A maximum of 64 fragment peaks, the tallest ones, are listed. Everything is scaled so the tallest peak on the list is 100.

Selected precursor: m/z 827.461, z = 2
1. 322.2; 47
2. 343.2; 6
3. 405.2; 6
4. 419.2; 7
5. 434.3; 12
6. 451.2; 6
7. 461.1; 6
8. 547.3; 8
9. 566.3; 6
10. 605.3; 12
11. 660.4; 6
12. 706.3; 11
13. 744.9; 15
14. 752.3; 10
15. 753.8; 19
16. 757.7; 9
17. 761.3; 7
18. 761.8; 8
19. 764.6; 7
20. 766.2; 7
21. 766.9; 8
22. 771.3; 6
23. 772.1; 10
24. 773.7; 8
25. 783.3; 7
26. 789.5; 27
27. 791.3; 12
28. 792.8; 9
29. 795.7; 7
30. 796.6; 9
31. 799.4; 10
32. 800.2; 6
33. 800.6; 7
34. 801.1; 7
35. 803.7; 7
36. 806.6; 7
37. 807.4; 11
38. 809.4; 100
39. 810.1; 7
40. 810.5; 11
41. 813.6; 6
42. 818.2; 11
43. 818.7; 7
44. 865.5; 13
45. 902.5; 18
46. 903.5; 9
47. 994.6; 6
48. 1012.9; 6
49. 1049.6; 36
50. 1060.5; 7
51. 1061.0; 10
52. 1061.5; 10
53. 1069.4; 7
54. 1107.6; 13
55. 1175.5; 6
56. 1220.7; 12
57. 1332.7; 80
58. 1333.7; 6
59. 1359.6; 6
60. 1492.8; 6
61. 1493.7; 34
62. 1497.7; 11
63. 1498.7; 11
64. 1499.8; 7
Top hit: [TMTpro]-ELLELFPADFR [99%]
Molecular formula: C72[13C]7H121N15[15N]2O21
Calculated mass: 1652.9098 Da
Protein match: Aspartyl/asparaginyl beta-hydroxylase-related dioxygenase (KY5_0479c, A0A291Q1V8)
Assigned peaks:
1. 322.2; 47 y2
2. 343.2; 6 ?
3. 405.2; 6 ?
4. 419.2; 7 y3-H2O
5. 434.3; 12 b1
6. 451.2; 6 ?
7. 461.1; 6 ?
8. 547.3; 8 b2
9. 566.3; 6 ?
10. 605.3; 12 y5
11. 660.4; 6 b3
12. 706.3; 11 ?
13. 744.9; 15 ?
14. 752.3; 10 y6
15. 753.8; 19 ?
16. 757.7; 9 ?
17. 761.3; 7 ?
18. 761.8; 8 ?
19. 764.6; 7 ?
20. 766.2; 7 ?
21. 766.9; 8 ?
22. 771.3; 6 b4-H2O
23. 772.1; 10 ?
24. 773.7; 8 ?
25. 783.3; 7 ?
26. 789.5; 27 b4
27. 791.3; 12 ?
28. 792.8; 9 ?
29. 795.7; 7 ?
30. 796.6; 9 ?
31. 799.4; 10 ?
32. 800.2; 6 ?
33. 800.6; 7 ?
34. 801.1; 7 ?
35. 803.7; 7 ?
36. 806.6; 7 ?
37. 807.4; 11 ?
38. 809.4; 100 ?
39. 810.1; 7 ?
40. 810.5; 11 ?
41. 813.6; 6 ?
42. 818.2; 11 prec-H2O++
43. 818.7; 7 ?
44. 865.5; 13 y7
45. 902.5; 18 b5
46. 903.5; 9 b5 13C
47. 994.6; 6 y8
48. 1012.9; 6 ?
49. 1049.6; 36 b6
50. 1060.5; 7 ?
51. 1061.0; 10 ?
52. 1061.5; 10 ?
53. 1069.4; 7 ?
54. 1107.6; 13 y9
55. 1175.5; 6 ?
56. 1220.7; 12 y10
57. 1332.7; 80 b9
58. 1333.7; 6 b9 13C
59. 1359.6; 6 ?
60. 1492.8; 6 ?
61. 1493.7; 34 ?
62. 1497.7; 11 ?
63. 1498.7; 11 ?
64. 1499.8; 7 ?

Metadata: Taxonomy: Streptomyces formicae. Sample conditions: material: whole-cell biomass; medium: SFM agar; time: 5 days growth. The sample was digested using trypsin. These are CID spectra acquired on Orbitrap Eclipse. Low-resolution MS/MS; allow 0.5 m/z on fragment masses.